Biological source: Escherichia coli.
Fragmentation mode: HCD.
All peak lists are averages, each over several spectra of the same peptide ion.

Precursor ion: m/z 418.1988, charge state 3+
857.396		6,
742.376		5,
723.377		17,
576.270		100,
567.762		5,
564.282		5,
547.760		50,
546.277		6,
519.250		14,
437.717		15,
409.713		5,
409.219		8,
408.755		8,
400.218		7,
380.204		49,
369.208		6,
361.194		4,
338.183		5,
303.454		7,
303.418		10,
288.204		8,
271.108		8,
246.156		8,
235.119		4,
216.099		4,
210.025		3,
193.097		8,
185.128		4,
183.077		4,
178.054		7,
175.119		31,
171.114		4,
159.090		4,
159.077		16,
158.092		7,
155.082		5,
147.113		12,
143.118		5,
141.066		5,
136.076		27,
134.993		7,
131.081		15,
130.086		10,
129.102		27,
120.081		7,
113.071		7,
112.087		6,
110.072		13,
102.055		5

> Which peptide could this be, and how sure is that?
TGGYDGRGQWR - 99%

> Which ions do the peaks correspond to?
175.119 [y1], 361.194 [y2], 546.277 [y4], 380.204 [y6^2], 437.717 [y7^2], 519.250 [y8^2], 547.760 [y9^2], 576.270 [y10^2], 159.077 [b2], 216.099 [b3], 158.092 [y1-NH3], 742.376 [y6-NH3], 857.396 [y7-NH3], 567.762 [y10-NH3^2], 141.066 [b2-H2O], 131.081 [a2], 112.087 [imm R-NH3], 136.076 [imm Y], 159.090 [imm W]